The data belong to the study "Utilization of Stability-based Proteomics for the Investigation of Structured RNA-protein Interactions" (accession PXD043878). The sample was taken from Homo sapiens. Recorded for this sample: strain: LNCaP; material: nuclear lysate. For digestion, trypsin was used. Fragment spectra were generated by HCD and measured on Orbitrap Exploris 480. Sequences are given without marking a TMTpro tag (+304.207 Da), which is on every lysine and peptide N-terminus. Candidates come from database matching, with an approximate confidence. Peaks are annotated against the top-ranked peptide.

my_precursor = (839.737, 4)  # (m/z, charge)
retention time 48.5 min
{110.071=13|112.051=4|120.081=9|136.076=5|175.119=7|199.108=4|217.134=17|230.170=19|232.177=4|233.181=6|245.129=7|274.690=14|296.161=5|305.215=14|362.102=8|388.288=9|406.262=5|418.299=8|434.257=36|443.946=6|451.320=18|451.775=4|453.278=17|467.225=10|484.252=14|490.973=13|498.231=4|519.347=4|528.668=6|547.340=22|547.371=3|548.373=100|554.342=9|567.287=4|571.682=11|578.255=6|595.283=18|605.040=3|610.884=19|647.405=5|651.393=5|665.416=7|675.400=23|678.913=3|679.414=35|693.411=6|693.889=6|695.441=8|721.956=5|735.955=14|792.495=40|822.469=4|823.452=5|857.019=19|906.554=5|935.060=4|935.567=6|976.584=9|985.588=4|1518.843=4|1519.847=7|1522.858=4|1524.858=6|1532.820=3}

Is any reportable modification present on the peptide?
No modifications to list.

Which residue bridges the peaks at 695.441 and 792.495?
Gap 97.054: proline (P), residue mass 97.053.

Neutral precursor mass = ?
(m/z − 1.00728) × 4 = 3354.919 Da.

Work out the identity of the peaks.
110.071 (immonium H), 120.081 (immonium F), 199.108 (TP internal), 217.134 (PF-CO internal), 245.129 (PF internal), 274.690 (y(2)(2+)), 296.161 (TPP internal), 305.215 (cleaved tag), 451.320 (y(1)), 453.278 (b(8)(3+)), 467.225 (PPTGN internal), 490.973 (b(9)(3+)), 498.231 (PTGNQ internal), 528.668 (b(10)(3+)), 548.373 (y(2)), 554.342 (b(6)(2+)), 571.682 (b(11)(3+)), 595.283 (PPTGNQ internal), 610.884 (b(7)(2+)), 679.414 (b(8)(2+)), 693.889 (y(10)(2+)), 695.441 (y(3)), 735.955 (b(9)(2+)), 792.495 (y(4)), 857.019 (b(11)(2+)), 906.554 (b(12)(2+)), 935.060 (b(13)(2+)), 935.567 (b(13)(2+) 13C), 976.584 (b(14)-H2O(2+)), 985.588 (b(14)(2+))

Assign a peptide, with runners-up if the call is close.
GQAGGKLHIIEVGTPPTGNQPFPK
How sure: 99%

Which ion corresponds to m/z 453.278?
The peak at m/z 453.278 is assigned to b(8)(3+), which represents the first 8 residues (GQAGGKLH), charge 3+.

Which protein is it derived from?
Clathrin heavy chain 1 (CLTC, Q00610), residues 222 to 245.